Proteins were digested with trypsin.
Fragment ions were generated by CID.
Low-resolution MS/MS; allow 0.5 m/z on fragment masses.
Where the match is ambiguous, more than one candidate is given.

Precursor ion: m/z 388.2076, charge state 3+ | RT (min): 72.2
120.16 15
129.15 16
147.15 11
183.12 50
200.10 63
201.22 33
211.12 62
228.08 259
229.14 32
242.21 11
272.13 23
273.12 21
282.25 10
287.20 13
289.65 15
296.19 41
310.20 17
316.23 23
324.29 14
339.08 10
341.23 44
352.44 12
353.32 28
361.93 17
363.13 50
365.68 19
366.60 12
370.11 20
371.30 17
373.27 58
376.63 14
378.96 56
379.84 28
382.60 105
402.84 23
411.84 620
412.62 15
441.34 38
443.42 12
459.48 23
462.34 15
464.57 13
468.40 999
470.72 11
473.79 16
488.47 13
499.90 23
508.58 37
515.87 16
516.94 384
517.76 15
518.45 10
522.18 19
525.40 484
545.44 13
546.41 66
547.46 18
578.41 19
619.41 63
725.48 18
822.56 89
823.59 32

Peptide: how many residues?
A total of 9 residues.

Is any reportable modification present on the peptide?
None.

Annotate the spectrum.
{"a2": 200.10, "b2": 228.08, "b3": 341.23, "y5 2+": 363.13, "precursor-H2O 3+": 382.60, "y6 2+": 411.84, "y3": 441.34, "y7 2+": 468.40, "y8 2+": 525.40, "y6": 822.56, "y6 M+1": 823.59}

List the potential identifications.
LNIPFHYMK
How sure: 0.99